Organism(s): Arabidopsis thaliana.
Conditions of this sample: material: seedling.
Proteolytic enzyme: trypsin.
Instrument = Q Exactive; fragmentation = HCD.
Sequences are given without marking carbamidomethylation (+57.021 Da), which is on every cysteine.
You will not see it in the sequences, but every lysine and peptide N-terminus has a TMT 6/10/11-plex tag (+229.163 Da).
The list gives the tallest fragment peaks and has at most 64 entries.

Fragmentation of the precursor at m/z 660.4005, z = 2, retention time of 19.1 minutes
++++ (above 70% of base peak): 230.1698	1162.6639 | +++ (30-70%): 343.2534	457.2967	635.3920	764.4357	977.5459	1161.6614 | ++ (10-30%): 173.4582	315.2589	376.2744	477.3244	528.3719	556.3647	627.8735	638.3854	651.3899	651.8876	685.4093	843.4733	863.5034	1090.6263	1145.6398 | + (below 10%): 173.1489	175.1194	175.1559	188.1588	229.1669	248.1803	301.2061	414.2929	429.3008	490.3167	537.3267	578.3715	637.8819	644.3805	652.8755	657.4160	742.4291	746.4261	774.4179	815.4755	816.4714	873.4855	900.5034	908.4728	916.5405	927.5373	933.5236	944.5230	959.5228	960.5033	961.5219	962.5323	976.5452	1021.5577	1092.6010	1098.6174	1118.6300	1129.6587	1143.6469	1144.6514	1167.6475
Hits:
1. INVEGTTK (almost certain)
Mods: only the fixed ones | Molecular formula: C52[13C]8H104N12[15N]2O18 | Theoretical neutral mass: 1318.7862 Da | Precursor mass error: +0.2 ppm | Explained intensity: 60% | Cleavages seen: 7 of 7 | Measured neutral mass: 1318.786 Da | Residues whose order the peaks leave open: none
Fragment matches:
tag ion 230.1698
a1+ 315.2589
b1+ 343.2534
y1+ 376.2744
a2+ 429.3008
b2+ 457.2967
y2+ 477.3244
a3+ 528.3719
b3+ 556.3647
y3+ 578.3715
y4+ 635.3920
p-H2O++ 651.3899
p-NH3++ 651.8876
a4+ 657.4160
b4+ 685.4093
b5+ 742.4291
y5-H2O+ 746.4261
y5+ 764.4357
b6+ 843.4733
y6+ 863.5034
b7+ 944.5230
y7+ 977.5459